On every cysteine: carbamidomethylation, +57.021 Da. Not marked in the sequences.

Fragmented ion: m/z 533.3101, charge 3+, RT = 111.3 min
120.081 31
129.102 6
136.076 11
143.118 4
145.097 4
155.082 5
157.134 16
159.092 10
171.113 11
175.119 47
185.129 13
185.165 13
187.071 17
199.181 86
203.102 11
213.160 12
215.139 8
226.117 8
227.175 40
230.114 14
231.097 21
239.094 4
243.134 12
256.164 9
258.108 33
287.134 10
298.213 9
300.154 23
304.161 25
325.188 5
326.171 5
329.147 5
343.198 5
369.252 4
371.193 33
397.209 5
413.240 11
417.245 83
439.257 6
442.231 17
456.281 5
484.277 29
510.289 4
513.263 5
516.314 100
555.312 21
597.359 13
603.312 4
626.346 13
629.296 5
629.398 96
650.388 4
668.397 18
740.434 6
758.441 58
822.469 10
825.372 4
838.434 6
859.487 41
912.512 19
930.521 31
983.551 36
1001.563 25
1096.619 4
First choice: LLADALAATELVLER [99%]
Modified residues: none | Theoretical neutral mass: 1596.9087 Da | Mass error: -0.1 ppm | Explained intensity: 82% | Cleavages seen: 13 of 14 | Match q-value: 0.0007 | Observed mass: 1596.908 Da | Order taken from the database: none
Peak identities: y1 = 175.12, y2 = 304.16, y3 = 417.25, y4 = 516.31, y5 = 629.40, y6 = 758.44, y7 = 859.49, y8 = 930.52, y9 = 1001.56, b2 = 227.18, b3 = 298.21, b4 = 413.24, b5 = 484.28, b6 = 597.36, b7 = 668.40, y2-NH3 = 287.13, y6-H2O = 740.43, y8-H2O = 912.51, y9-H2O = 983.55, b7-H2O = 650.39, b9-H2O = 822.47, a2 = 199.18, a5 = 456.28, LA-CO internal = 157.13, LA internal = 185.13, LV-CO internal = 185.17, AD internal = 187.07, TE-CO internal = 203.10, LV internal = 213.16, EL-CO internal = 215.14, TE internal = 231.10, EL internal = 243.13, ALA internal = 256.16, ADA internal = 258.11, LAD internal = 300.15, LADA internal = 371.19

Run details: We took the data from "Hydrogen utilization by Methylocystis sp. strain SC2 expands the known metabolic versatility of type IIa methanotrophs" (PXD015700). Sample species: Methylocystis hydrogenophila. The sample: strain: SC2; material: cells. Protein digestion was performed with trypsin. Recorded on Q Exactive.